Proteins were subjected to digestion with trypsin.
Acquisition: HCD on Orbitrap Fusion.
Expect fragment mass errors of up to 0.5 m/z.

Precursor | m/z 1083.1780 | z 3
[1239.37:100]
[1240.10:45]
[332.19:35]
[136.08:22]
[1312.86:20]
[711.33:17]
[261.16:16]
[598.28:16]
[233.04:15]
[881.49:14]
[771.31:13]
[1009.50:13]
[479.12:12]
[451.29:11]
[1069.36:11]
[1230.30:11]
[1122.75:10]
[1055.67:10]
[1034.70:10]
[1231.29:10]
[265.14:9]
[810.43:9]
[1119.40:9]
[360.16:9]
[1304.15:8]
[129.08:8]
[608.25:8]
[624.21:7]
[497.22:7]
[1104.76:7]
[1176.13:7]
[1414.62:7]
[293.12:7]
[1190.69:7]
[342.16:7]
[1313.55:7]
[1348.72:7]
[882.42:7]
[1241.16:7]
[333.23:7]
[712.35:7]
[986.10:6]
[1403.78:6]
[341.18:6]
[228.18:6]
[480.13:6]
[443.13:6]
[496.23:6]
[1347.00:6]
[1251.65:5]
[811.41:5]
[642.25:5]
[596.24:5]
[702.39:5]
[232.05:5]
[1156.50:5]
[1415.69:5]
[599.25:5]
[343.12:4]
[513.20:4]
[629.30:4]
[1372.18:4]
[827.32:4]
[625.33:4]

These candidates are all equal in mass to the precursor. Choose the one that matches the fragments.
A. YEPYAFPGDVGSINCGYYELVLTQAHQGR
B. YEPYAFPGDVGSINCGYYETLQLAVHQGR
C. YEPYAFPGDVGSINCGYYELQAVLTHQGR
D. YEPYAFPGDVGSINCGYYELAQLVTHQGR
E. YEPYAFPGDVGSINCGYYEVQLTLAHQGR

The answer is C. How many b and y ions does each candidate match? 14 for A, 14 for B, 18 for C, 16 for D and 14 for E.

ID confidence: 0.99
Assigned peaks: 136.08: Imm-Y | 232.05: y2 | 265.14: a2 | 293.12: b2 | 342.16: y3-H2O | 360.16: y3 | 479.12: y4-H2O | 497.22: y4 | 596.24: a5 | 598.28: y5 | 599.25: y5 13C | 624.21: b5 | 711.33: y6 | 712.35: y6 13C | 771.31: b6 | 810.43: y7 | 811.41: y7 13C | 881.49: y8 | 882.42: y8 13C | 1009.50: y9 | 1122.75: y10 | 1190.69: y22^2 | 1230.30: y23-H2O^2 | 1239.37: y23^2 | 1251.65: y11 | 1312.86: y24^2 | 1414.62: y12 | 1415.69: y12 13C